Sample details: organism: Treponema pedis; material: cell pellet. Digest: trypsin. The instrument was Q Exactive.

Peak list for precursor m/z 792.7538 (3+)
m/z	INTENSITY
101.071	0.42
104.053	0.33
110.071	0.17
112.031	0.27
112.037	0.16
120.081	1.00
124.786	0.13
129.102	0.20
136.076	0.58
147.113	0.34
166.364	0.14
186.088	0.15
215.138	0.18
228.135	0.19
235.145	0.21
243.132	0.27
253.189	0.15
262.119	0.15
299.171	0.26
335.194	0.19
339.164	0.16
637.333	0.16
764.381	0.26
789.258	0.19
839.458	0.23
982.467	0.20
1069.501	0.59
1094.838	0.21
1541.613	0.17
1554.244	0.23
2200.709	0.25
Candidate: IEQGIINALNQLSAFENSVSTK
Certainty: 0.90
Other candidates: nothing close
PTMs: none
Elemental formula: C103H170N28O36
Calculated mass: 2375.2333 Da
Error: +2.7 ppm
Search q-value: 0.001
Protein: Uncharacterized protein (TPE_2544, S6A522)
Location: 59-80
Observed mass: 2375.240 Da
Identified fragments:
* 120.081 = imm(F)
* 1069.501 = y10
* 101.071 = imm(Q)
* 147.113 = y1
* 243.132 = b2
* 299.171 = int. QGI
* 764.381 = y7
* 839.458 = b8
* 129.102 = y1-H2O
* 982.467 = y9
* 228.135 = int. IN
* 335.194 = y3
* 215.138 = a2
* 186.088 = int. QG